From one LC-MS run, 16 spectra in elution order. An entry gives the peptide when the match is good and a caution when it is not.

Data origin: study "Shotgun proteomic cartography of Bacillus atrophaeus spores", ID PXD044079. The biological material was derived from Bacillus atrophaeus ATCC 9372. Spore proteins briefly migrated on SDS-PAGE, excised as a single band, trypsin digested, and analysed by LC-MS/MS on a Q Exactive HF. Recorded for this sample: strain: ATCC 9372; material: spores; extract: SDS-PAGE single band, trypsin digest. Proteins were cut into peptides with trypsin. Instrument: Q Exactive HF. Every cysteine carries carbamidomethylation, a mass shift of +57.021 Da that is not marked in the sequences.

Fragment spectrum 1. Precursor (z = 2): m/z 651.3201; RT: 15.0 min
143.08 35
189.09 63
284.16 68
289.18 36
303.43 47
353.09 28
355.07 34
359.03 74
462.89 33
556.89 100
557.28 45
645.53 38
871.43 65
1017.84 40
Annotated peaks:
| m/z | ion |
|---|---|
| 289.18 | y3 |
| 871.43 | y8 |
| 557.28 | y10²⁺ |
| 189.09 | b2 |
| 284.16 | b3-H2O |
Potential peptides:
1) STLEESQHTAAK, probability 90%
Modifications: none; Molecular formula: C53H88N16O22; Monoisotopic mass: 1300.6259 Da; Precursor mass error: -0.2 ppm; Bond coverage: 3 of 11; Source protein: Competence protein (BATR1942_03190, A0ABM5LUV0); Order not shown by the fragments: S1-T2, L3-E4, E5-T9, A10-K12

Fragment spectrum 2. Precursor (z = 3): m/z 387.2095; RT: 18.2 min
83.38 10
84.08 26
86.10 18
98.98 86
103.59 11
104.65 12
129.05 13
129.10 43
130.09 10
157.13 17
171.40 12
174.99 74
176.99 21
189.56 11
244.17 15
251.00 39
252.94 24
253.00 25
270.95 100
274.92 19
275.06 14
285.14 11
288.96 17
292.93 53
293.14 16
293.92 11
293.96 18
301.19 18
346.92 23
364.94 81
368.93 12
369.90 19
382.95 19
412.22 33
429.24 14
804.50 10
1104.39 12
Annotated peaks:
| m/z | ion |
|---|---|
| 244.17 | y2 |
| 301.19 | y3 |
| 429.24 | y4 |
| 129.10 | y1-H2O |
| 130.09 | y1-NH3 |
| 412.22 | y4-NH3 |
| 84.08 | imm(K-NH3) |
| 86.10 | imm(L/I) |
Potential peptides:
1) EIKM[Oxidation]NVQGPK, probability 90%
Modifications: oxidation on M4; Molecular formula: C49H86N14O16S; Monoisotopic mass: 1158.6067 Da; Precursor mass error: -0.0 ppm; Bond coverage: 3 of 9; Source protein: Processing protease (BATR1942_06235, A0ABM5LWW2); Order not shown by the fragments: E1-V6, P9-K10

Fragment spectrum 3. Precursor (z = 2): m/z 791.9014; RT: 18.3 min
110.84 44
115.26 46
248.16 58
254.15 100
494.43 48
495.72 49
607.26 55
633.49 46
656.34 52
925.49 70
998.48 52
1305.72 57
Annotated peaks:
| m/z | ion |
|---|---|
| 248.16 | y2 |
| 925.49 | y7 |
| 254.15 | b3-H2O |
Potential peptides:
1) ATVAAEDKEEYKTK, probability 60%
2) anything else, probability 40%

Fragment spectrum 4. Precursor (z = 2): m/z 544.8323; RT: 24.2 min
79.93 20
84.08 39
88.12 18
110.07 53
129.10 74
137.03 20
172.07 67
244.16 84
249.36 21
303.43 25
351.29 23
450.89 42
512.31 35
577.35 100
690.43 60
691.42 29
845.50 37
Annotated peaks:
| m/z | ion |
|---|---|
| 244.16 | y2 |
| 577.35 | y5 |
| 690.43 | y6 |
| 172.07 | b2 |
| 512.31 | b5 |
| 845.50 | b8 |
| 129.10 | y1-H2O |
| 691.42 | b7-NH3 |
| 84.08 | imm(K-NH3) |
| 110.07 | imm(H) |
Potential peptides:
1) GNVKIPVHPK, probability 90%
Modifications: none; Molecular formula: C50H85N15O12; Monoisotopic mass: 1087.6502 Da; Precursor mass error: -0.2 ppm; Bond coverage: 4 of 9; Source protein: ABC transporter ferrioxamine binding lipoprotein (BATR1942_17840, A0ABM5M2Q3); Order not shown by the fragments: G1-N2, V3-K4, P6-H8, P9-K10

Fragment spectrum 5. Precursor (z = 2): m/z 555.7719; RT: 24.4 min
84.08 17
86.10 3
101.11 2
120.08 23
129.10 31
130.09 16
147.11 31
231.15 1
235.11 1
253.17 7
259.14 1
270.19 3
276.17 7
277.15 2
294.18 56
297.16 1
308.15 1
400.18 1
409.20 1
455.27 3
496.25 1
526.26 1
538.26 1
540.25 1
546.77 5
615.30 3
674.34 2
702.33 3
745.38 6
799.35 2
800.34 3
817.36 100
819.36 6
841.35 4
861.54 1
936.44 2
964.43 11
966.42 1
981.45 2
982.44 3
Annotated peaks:
| m/z | ion |
|---|---|
| 147.11 | y1 |
| 294.18 | y2 |
| 841.35 | y7 |
| 270.19 | b2 |
| 455.27 | b4 |
| 615.30 | b5 |
| 308.15 | b5²⁺ |
| 702.33 | b6 |
| 817.36 | b7 |
| 964.43 | b8 |
| 129.10 | y1-H2O |
| 130.09 | y1-NH3 |
| 276.17 | y2-H2O |
| 277.15 | y2-NH3 |
| 253.17 | b2-NH3 |
| 799.35 | b7-H2O |
| 800.34 | b7-NH3 |
| 674.34 | a6 |
| 936.44 | a8 |
| 546.77 | p-H2O²⁺ |
| 84.08 | imm(K-NH3) |
| 86.10 | imm(L/I) |
| 101.11 | imm(K) |
| 120.08 | imm(F) |
Potential peptides:
1) LRANCSDFK, probability 99%
Modifications: only the fixed ones; Molecular formula: C46H75N15O15S; Monoisotopic mass: 1109.5288 Da; Precursor mass error: +0.4 ppm; Bond coverage: 6 of 8; Source protein: Cell wall hydrolase (BATR1942_19960, A0ABM5M444); Order not shown by the fragments: L1-R2, A3-N4

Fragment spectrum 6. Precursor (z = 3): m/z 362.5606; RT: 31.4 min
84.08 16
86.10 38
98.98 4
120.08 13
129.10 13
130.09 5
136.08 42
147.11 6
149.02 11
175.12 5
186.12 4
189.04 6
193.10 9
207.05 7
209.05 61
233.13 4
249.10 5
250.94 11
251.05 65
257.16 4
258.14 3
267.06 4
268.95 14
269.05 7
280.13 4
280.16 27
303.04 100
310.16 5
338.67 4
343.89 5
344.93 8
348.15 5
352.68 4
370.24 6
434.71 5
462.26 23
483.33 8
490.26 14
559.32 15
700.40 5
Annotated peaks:
| m/z | ion |
|---|---|
| 147.11 | y1 |
| 490.26 | y4 |
| 186.12 | b2 |
| 483.33 | b5 |
| 129.10 | y1-H2O |
| 130.09 | y1-NH3 |
| 257.16 | y2-H2O |
| 258.14 | y2-NH3 |
| 84.08 | imm(K-NH3) |
| 86.10 | imm(L/I) |
Potential peptides:
1) GKIIAITNQK, probability 90%
Modifications: none; Molecular formula: C48H88N14O14; Monoisotopic mass: 1084.6604 Da; Precursor mass error: -0.4 ppm; Bond coverage: 4 of 9; Source protein: AAA domain-containing protein (BATR1942_18565, A0ABN3ZGC7); Order not shown by the fragments: G1-K2, I3-A5, T7-Q9

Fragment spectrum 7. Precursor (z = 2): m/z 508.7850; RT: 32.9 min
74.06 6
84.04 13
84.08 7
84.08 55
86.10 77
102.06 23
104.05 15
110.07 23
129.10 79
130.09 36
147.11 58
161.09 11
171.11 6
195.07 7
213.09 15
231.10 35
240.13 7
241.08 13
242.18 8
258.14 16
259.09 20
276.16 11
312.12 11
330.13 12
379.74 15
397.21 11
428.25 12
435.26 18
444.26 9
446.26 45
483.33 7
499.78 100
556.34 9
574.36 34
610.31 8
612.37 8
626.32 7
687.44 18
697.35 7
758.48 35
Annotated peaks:
| m/z | ion |
|---|---|
| 147.11 | y1 |
| 276.16 | y2 |
| 446.26 | y4 |
| 574.36 | y5 |
| 687.44 | y6 |
| 758.48 | y7 |
| 379.74 | y7²⁺ |
| 444.26 | y8²⁺ |
| 259.09 | b2 |
| 330.13 | b3 |
| 129.10 | y1-H2O |
| 130.09 | y1-NH3 |
| 258.14 | y2-H2O |
| 428.25 | y4-H2O |
| 556.34 | y5-H2O |
| 435.26 | y8-H2O²⁺ |
| 241.08 | b2-H2O |
| 312.12 | b3-H2O |
| 610.31 | b6-H2O |
| 102.06 | a1 |
| 231.10 | a2 |
| 499.78 | p-H2O²⁺ |
| 171.11 | internal-GL |
| 242.18 | internal-LK |
| 84.04 | imm(E-H2O) |
| 84.08 | imm(K-NH3) |
| 86.10 | imm(L/I) |
Potential peptides:
1) EEALKGLEK, probability 99%
Modifications: none; Molecular formula: C44H77N11O16; Monoisotopic mass: 1015.5550 Da; Precursor mass error: +0.5 ppm; Bond coverage: 7 of 8; Source protein: Ribosome-binding factor A (rbfA, A0ABM5LWF5); Order not shown by the fragments: G6-L7

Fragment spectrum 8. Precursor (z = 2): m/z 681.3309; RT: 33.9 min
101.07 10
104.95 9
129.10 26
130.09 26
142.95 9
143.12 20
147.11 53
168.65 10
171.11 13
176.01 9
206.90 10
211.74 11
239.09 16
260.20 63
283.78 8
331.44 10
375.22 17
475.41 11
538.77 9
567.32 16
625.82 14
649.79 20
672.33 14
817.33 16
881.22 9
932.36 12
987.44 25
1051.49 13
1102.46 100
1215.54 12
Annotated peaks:
| m/z | ion |
|---|---|
| 147.11 | y1 |
| 260.20 | y2 |
| 375.22 | y3 |
| 538.77 | y9²⁺ |
| 171.11 | b2 |
| 987.44 | b9 |
| 1102.46 | b10 |
| 1215.54 | b11 |
| 129.10 | y1-H2O |
| 130.09 | y1-NH3 |
| 143.12 | a2 |
Potential peptides:
1) AVDAERETDDLK, probability 90%
Modifications: none; Molecular formula: C55H92N16O24; Monoisotopic mass: 1360.6470 Da; Precursor mass error: +0.2 ppm; Bond coverage: 5 of 11; Source protein: Ribonuclease R (rnr, A0ABM5M0Y5); Order not shown by the fragments: A1-V2, A4-D9

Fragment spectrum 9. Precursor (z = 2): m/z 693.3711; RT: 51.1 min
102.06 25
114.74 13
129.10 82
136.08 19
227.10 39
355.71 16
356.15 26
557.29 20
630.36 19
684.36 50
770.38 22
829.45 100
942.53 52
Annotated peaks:
| m/z | ion |
|---|---|
| 630.36 | y5 |
| 829.45 | y7 |
| 942.53 | y8 |
| 557.29 | b5 |
| 102.06 | a1 |
| 684.36 | p-H2O²⁺ |
Potential peptides:
1) EGEKIAQEVINR, probability 90%
Modifications: none; Molecular formula: C58H100N18O21; Monoisotopic mass: 1384.7310 Da; Precursor mass error: -2.4 ppm; Bond coverage: 3 of 11; Source protein: Lipoprotein (BATR1942_00845, A0ABM5LTH2); Order not shown by the fragments: E1-K4, A6-Q7, E8-R12

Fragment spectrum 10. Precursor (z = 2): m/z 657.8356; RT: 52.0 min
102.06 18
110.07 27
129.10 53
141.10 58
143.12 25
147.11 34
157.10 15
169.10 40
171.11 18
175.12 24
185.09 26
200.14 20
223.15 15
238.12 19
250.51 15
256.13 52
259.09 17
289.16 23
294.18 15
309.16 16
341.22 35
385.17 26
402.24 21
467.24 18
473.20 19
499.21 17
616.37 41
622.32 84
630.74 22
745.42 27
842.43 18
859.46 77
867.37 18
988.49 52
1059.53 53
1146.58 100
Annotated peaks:
| m/z | ion |
|---|---|
| 175.12 | y1 |
| 289.16 | y2 |
| 402.24 | y3 |
| 616.37 | y5 |
| 745.42 | y6 |
| 859.46 | y7 |
| 988.49 | y8 |
| 1059.53 | y9 |
| 1146.58 | y10 |
| 622.32 | y11²⁺ |
| 169.10 | b2 |
| 256.13 | b3 |
| 842.43 | y7-NH3 |
| 238.12 | b3-H2O |
| 309.16 | b4-H2O |
| 141.10 | a2 |
| 157.10 | internal-PS-CO |
| 185.09 | internal-PS |
| 341.22 | internal-LLN |
| 385.17 | internal-PSAE |
| 102.06 | imm(E) |
Potential peptides:
1) APSAENETLLNR, probability 99%
Modifications: none; Molecular formula: C54H91N17O21; Monoisotopic mass: 1313.6575 Da; Precursor mass error: -0.7 ppm; Bond coverage: 10 of 11; Source protein: Iron-sulfur cluster carrier protein (BATR1942_19385, A0ABN3ZG69); Order not shown by the fragments: T8-L9

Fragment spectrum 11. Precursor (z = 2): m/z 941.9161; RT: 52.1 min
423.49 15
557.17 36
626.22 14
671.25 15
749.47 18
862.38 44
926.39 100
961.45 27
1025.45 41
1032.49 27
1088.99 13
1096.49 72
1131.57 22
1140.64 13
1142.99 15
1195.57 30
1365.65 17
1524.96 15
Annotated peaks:
| m/z | ion |
|---|---|
| 926.39 | y10 |
| 1025.45 | y11 |
| 1096.49 | y12 |
| 1195.57 | y13 |
| 1365.65 | y15 |
| 862.38 | y10-CH4SO |
| 961.45 | y11-CH4SO |
| 1032.49 | y12-CH4SO |
| 557.17 | b5-H2O |
| 671.25 | b6-NH3 |
Potential peptides:
1) ENCNGLVAVGGGSSM[Oxidation]DTAK, probability 90%
Modifications: oxidation on M15; Molecular formula: C73H123N23O31S2; Monoisotopic mass: 1881.8197 Da; Precursor mass error: -1.1 ppm; Bond coverage: 5 of 18; Source protein: Choline dehydrogenase (BATR1942_13340, A0ABM5M0C2); Order not shown by the fragments: E1-N4, G5-L6, G10-K19

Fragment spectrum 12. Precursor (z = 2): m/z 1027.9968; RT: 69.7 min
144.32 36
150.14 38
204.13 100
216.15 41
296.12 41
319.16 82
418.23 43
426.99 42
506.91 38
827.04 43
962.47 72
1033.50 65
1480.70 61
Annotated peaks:
| m/z | ion |
|---|---|
| 204.13 | y2 |
| 319.16 | y3 |
| 418.23 | y4 |
| 962.47 | y10 |
| 1033.50 | y11 |
| 1480.70 | y15 |
Potential peptides:
1) TDETKGYNIAGTGTIDVDGK, probability 90%
Modifications: none; Molecular formula: C86H139N23O35; Monoisotopic mass: 2053.9804 Da; Precursor mass error: -0.7 ppm; Bond coverage: 6 of 19; Source protein: endopeptidase La (BATR1942_05310, A0ABM5LW87); Order not shown by the fragments: T1-K5, G6-I9, G11-D16, G19-K20

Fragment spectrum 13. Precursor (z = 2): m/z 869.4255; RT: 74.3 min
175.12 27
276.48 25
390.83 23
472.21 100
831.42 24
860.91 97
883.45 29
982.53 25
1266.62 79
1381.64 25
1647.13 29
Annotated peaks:
| m/z | ion |
|---|---|
| 175.12 | y1 |
| 883.45 | y7 |
| 982.53 | y8 |
| 1266.62 | y10 |
| 1381.64 | y11 |
| 472.21 | b4 |
| 860.91 | p-NH3²⁺ |
Potential peptides:
1) AREDFHVGNLYFNR, probability 90%
Modifications: none; Molecular formula: C78H112N24O22; Monoisotopic mass: 1736.8383 Da; Precursor mass error: -1.1 ppm; Bond coverage: 5 of 13; Source protein: 1-pyrroline-5-carboxylate dehydrogenase (rocA, A0ABM5LUC8); Order not shown by the fragments: A1-E3, F5-H6, G8-N13

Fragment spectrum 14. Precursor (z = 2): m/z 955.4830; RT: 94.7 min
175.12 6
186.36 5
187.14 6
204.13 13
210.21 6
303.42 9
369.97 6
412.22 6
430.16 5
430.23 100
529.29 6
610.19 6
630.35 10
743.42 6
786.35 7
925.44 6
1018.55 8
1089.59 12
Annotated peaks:
| m/z | ion |
|---|---|
| 204.13 | y2 |
| 430.23 | y4 |
| 529.29 | y5 |
| 630.35 | y6 |
| 743.42 | y7 |
| 1018.55 | y9 |
| 1089.59 | y10 |
| 412.22 | y4-H2O |
| 187.14 | a2 |
Potential peptides:
1) LTNGGTNYAFQITVPEGK, probability 90%
Modifications: none; Molecular formula: C85H132N22O28; Monoisotopic mass: 1908.9581 Da; Precursor mass error: -3.5 ppm; Bond coverage: 7 of 17; Source protein: Endolytic murein transglycosylase (mltG, A0ABM5LZ57); Order not shown by the fragments: L1-Y8, F10-Q11, P15-E16, G17-K18

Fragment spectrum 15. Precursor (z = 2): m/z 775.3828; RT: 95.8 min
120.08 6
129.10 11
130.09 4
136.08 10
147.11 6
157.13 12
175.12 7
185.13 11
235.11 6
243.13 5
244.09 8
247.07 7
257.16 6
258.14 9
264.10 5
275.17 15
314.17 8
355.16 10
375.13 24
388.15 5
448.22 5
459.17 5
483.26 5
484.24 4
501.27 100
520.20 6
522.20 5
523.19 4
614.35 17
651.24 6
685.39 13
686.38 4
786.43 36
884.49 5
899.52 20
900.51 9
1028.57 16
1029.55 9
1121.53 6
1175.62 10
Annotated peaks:
| m/z | ion |
|---|---|
| 147.11 | y1 |
| 275.17 | y2 |
| 501.27 | y4 |
| 614.35 | y5 |
| 685.39 | y6 |
| 786.43 | y7 |
| 899.52 | y8 |
| 1028.57 | y9 |
| 1175.62 | y10 |
| 247.07 | b2 |
| 375.13 | b3 |
| 522.20 | b4 |
| 651.24 | b5 |
| 129.10 | y1-H2O |
| 130.09 | y1-NH3 |
| 257.16 | y2-H2O |
| 258.14 | y2-NH3 |
| 483.26 | y4-H2O |
| 484.24 | y4-NH3 |
| 157.13 | internal-AL-CO |
| 185.13 | internal-AL |
| 243.13 | internal-EI |
| 244.09 | internal-DQ |
| 355.16 | internal-PEQ |
| 520.20 | internal-DQFE |
| 120.08 | imm(F) |
Potential peptides:
1) MDQFEITALPEQK, probability 99%
Modifications: none; Molecular formula: C68H108N16O23S; Monoisotopic mass: 1548.7494 Da; Precursor mass error: +1.1 ppm; Bond coverage: 10 of 12; Source protein: Pseudouridine synthase (BATR1942_05525, A0ABM5LW04); Order not shown by the fragments: M1-D2, P10-E11

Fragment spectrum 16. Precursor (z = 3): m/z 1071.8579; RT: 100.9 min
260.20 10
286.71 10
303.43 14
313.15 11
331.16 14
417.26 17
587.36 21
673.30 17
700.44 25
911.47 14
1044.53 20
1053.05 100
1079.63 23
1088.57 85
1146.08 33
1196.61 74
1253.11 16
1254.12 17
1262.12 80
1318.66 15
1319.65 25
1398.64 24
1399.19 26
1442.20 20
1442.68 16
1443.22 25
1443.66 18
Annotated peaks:
| m/z | ion |
|---|---|
| 417.26 | y3 |
| 587.36 | y5 |
| 700.44 | y6 |
| 1079.63 | y9 |
| 1053.05 | y19²⁺ |
| 1088.57 | y20²⁺ |
| 1146.08 | y21²⁺ |
| 1196.61 | y22²⁺ |
| 1262.12 | y23²⁺ |
| 1318.66 | y24²⁺ |
| 1442.20 | y26²⁺ |
| 331.16 | b4 |
| 1044.53 | y19-NH3²⁺ |
| 1253.11 | y23-H2O²⁺ |
| 313.15 | b4-H2O |
| 673.30 | b7-H2O |
Potential peptides:
1) TASASCLMTDAPGEVSEAQLDELHLAVNRK, probability 90%
Modifications: only the fixed ones; Molecular formula: C133H221N39O49S2; Monoisotopic mass: 3212.5442 Da; Precursor mass error: +2.4 ppm; Bond coverage: 11 of 29; Source protein: Aspartate--tRNA(Asp/Asn) ligase (aspS, A0ABM5LZS3); Order not shown by the fragments: T1-A4, S5-C6, P12-D21, E22-H24, A26-V27, N28-K30